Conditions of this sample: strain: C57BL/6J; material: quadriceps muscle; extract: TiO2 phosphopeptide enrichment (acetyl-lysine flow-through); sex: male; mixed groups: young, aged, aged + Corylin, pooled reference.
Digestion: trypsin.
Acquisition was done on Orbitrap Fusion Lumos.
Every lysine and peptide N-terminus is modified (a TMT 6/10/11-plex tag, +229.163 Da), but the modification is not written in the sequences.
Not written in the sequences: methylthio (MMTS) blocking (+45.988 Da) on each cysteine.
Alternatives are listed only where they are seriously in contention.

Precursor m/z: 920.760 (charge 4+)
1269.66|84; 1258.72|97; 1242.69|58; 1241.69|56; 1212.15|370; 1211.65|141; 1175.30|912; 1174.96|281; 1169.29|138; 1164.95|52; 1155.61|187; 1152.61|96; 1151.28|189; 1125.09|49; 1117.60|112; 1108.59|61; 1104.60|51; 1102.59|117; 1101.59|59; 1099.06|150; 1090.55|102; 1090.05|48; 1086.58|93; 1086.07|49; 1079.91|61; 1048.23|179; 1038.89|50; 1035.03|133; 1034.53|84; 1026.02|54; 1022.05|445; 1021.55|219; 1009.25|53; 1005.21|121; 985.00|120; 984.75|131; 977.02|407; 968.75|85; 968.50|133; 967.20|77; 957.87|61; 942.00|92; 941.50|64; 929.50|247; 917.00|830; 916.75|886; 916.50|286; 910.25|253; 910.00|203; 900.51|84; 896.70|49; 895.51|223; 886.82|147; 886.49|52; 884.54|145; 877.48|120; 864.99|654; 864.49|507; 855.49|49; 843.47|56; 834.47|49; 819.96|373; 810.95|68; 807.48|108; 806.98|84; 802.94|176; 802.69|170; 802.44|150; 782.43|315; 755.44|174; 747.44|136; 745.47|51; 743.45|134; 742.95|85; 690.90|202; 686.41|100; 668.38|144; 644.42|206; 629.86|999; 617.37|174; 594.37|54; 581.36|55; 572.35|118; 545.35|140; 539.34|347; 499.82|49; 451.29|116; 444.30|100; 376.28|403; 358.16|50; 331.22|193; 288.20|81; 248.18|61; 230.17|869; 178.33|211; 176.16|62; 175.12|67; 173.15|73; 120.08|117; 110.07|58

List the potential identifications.
* TITVTRLEDLLQDAQDEKEQLNEYK 0.99

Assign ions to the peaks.
230.17	whole tag
331.22	b1
358.16	int(LED)
376.28	y1
444.30	b2
451.29	b6^2
539.34	y2
545.35	b3
572.35	b8^2
629.86	b9^2
644.42	b4
668.38	y3
686.41	b10^2
742.95	b11^2
743.45	b11^2 isotope
745.47	b5
755.44	y8^2
782.43	y4
806.98	b12^2
807.48	b12^2 isotope
810.95	y9-H2O^2
819.96	y9^2
843.47	b18^3
855.49	b13-H2O^2
864.49	b13^2
864.99	b13^2 isotope
884.54	b6-NH3
886.49	b19^3
886.82	b19^3 isotope
895.51	y5
916.50	parent-NH3^4
916.75	parent-NH3^4 isotope
917.00	parent-NH3^4 2nd isotope
941.50	y11^2
942.00	y11^2 isotope
968.50	y12-NH3^2
977.02	y12^2
1021.55	b16^2
1022.05	b16^2 isotope
1026.02	y13-NH3^2
1034.53	y13^2
1035.03	y13^2 isotope
1086.07	b17^2
1086.58	b17^2 isotope
1090.05	y14-NH3^2
1090.55	y14-NH3^2 isotope
1152.61	y7
1211.65	y16^2
1212.15	y16^2 isotope
1241.69	b9-NH3
1242.69	b9-NH3 isotope
1258.72	b9